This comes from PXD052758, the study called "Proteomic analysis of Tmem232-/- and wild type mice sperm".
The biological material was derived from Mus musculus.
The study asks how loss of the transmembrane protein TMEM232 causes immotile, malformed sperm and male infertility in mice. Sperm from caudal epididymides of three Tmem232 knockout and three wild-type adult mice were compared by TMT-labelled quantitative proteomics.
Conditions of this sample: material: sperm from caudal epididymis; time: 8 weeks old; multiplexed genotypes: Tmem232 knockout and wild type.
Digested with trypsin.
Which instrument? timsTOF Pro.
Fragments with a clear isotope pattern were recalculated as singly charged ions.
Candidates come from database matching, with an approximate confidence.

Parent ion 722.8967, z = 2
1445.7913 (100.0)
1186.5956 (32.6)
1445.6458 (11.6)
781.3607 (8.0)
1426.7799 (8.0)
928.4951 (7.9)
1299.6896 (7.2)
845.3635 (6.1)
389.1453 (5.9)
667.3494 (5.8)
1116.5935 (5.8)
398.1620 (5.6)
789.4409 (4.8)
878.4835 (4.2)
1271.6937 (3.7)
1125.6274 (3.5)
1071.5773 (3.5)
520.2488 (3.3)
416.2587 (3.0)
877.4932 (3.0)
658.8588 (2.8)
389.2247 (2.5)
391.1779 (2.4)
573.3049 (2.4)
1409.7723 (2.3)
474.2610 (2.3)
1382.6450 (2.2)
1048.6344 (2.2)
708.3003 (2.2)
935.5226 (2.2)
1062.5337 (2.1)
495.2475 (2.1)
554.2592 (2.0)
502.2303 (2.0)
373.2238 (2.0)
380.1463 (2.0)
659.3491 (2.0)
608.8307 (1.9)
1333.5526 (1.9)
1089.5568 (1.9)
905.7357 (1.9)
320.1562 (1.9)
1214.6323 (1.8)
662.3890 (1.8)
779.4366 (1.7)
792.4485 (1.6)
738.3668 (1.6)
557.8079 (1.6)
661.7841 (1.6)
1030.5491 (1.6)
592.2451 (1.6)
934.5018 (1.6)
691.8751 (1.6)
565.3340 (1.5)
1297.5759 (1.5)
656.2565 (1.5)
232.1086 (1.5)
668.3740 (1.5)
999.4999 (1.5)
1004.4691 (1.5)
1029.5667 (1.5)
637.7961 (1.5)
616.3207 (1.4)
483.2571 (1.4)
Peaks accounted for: 416.26 y3, 658.86 y11++, 662.39 y5, 928.50 y7, 1029.57 y8, 1116.59 y9, 1299.69 y11-NH3
Possible identities:
1. KTVSTHEVFLQR, probability 90%
Modifications: none; Monoisotopic mass: 1443.7834 Da; Matched intensity: 10%; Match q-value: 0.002; Source protein: Sorting nexin-5 (Snx5, Q9D8U8); Protein positions: 138-149; Taxon: Mus musculus; Neutral mass: 1443.779 Da